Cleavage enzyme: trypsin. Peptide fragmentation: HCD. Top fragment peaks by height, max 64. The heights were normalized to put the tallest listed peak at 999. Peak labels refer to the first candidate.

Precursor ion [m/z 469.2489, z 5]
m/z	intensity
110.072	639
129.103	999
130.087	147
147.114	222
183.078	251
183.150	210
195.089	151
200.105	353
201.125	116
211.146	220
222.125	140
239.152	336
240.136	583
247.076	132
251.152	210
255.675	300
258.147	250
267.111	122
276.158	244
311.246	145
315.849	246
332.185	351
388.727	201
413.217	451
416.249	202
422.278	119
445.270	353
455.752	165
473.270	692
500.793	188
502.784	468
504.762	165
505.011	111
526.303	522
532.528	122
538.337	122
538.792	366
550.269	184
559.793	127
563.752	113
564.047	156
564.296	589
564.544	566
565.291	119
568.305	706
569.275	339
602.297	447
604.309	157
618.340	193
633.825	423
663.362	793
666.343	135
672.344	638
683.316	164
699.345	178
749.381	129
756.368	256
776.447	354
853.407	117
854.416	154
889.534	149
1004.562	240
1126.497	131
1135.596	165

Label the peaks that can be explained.
110.072 (imm. H); 129.103 (y(1)-18); 130.087 (y(1)-17); 147.114 (y(1)); 183.078 (b(2)-17); 183.150 (int(PL-28)); 195.089 (int(GH)); 200.105 (b(2)); 211.146 (int(PL)); 247.076 (int(MD)); 251.152 (int(LH)); 258.147 (y(2)-18); 267.111 (int(HE)); 276.158 (y(2)); 315.849 (b(9)^3); 332.185 (y(5)^2); 388.727 (y(6)^2); 413.217 (y(3)); 416.249 (b(8)^2); 445.270 (y(7)^2); 473.270 (b(9)^2); 502.784 (y(8)^2); 526.303 (y(4)); 538.337 (b(5)); 538.792 (b(10)^2); 550.269 (y(13)^3); 559.793 (y(9)-17^2); 568.305 (y(9)^2); 569.275 (y(14)^3); 602.297 (y(15)^3); 604.309 (b(11)^2); 618.340 (int(PLVGHN)); 633.825 (y(10)^2); 663.362 (y(5)); 672.344 (y(17)^3); 699.345 (y(11)^2); 756.368 (y(12)^2); 776.447 (y(6)); 853.407 (y(14)^2); 889.534 (y(7)); 1004.562 (y(8)); 1135.596 (y(9))

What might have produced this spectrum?
AQKPLVGHNMMMDLLHLHEK
How sure: very strong

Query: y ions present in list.
y1, y2, y3, y4, y5, y6, y7, y8, y9, y10, y11, y12, y13, y14, y15 and y17.

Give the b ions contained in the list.
b2, b5, b8, b9, b10 and b11.

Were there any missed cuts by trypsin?
The peptide contains none.